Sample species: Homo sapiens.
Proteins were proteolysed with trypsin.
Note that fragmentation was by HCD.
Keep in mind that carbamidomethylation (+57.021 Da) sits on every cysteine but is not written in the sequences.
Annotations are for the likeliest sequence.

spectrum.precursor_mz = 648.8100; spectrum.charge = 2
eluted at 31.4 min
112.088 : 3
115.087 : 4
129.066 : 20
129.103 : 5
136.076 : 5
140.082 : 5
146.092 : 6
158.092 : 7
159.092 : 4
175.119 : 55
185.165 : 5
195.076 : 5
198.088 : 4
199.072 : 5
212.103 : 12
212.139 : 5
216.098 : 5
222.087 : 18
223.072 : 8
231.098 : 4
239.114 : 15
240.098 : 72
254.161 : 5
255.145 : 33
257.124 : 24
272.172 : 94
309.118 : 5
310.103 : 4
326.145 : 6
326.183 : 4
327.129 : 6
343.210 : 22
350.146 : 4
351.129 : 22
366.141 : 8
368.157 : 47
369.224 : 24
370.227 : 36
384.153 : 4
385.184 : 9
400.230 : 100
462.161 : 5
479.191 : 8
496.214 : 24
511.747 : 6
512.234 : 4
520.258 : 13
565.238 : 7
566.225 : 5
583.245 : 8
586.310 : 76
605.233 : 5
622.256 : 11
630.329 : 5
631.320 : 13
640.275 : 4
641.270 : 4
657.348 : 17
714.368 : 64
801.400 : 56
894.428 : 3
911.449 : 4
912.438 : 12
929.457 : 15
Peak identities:
mz,ion
175.119,y1
272.172,y2
343.210,y3
400.230,y4
586.310,y5
657.348,y6
714.368,y7
801.400,y8
929.457,y9
240.098,b2
368.157,b3
496.214,b4
583.245,b5
640.275,b6
158.092,y1-17
254.161,y2-18
255.145,y2-17
326.183,y3-17
911.449,y9-18
912.438,y9-17
520.258,y10-18^2+
222.087,b2-18
223.072,b2-17
350.146,b3-18
351.129,b3-17
479.191,b4-17
565.238,b5-18
566.225,b5-17
622.256,b6-18
212.103,a2
129.066,int. GA
198.088,int. QS-18
216.098,int. QS
257.124,int. QQ
385.184,int. QQQ
112.088,imm. R-17
159.092,imm. W
Possible peptides:
1. (pyro)-QQQQSGAWGAPR (prob. 0.99)
Modified residues: cyclisation to pyroglutamate on the N-terminus
Formula: C55H81N19O18
Matched intensity: 81%
Bond coverage: 10 of 11
Protein match: Leucine-rich repeat and calponin homology domain-containing protein 4 (LRCH4, O75427)
Position in protein: 418-429
Precursor neutral mass: 1295.605 Da